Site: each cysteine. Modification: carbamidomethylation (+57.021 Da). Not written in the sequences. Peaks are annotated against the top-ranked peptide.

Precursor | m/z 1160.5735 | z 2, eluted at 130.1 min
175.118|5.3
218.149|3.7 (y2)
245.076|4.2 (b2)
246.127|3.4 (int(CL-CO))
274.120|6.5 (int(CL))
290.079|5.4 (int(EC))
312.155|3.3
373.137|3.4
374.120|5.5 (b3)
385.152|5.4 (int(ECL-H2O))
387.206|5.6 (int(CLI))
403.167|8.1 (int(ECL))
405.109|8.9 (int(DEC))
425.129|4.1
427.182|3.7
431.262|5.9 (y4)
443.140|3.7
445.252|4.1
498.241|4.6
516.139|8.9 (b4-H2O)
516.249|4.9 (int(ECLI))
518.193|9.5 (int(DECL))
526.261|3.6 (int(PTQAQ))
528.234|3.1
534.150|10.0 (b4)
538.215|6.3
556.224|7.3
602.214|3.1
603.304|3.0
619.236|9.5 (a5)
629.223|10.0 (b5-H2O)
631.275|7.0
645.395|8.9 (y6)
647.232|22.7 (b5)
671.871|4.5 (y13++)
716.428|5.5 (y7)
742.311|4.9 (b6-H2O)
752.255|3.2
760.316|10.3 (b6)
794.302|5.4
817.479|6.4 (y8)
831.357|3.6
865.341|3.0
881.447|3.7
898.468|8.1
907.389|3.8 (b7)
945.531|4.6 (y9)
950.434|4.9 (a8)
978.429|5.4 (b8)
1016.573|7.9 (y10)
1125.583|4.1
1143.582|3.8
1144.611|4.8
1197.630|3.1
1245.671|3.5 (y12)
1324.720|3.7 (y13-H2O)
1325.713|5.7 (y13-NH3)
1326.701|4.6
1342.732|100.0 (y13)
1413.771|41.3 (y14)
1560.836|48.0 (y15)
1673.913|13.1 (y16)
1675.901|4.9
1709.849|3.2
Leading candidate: EDECLIFAPTQAQTATLNVAK (0.99)
Formula: C100H162N26O35S
Theoretical neutral mass: 2319.1417 Da
Precursor error: -4.0 ppm
Bonds covered: 15 of 20
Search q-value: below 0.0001
Protein: Aldehyde dehydrogenase (aldH2, O66595)
Position in protein: 363-383
Species: Aquifex aeolicus
Precursor neutral mass: 2319.132 Da
Order not fixed by the main ion series: E1-D2, T10-Q11, T16-L17, N18-V19, A20-K21

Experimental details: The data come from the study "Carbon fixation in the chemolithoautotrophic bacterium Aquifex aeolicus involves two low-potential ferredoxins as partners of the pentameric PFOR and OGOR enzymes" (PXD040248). Organism: Aquifex aeolicus. Sample details: strain: VF5; material: cells; medium: SME mineral medium with thiosulfate under H2/CO2; time: late exponential phase; extract: total protein extract (5% SDS), S-Trap digestion. The digest was prepared with trypsin. Fragmentation by HCD; spectra measured on Q Exactive.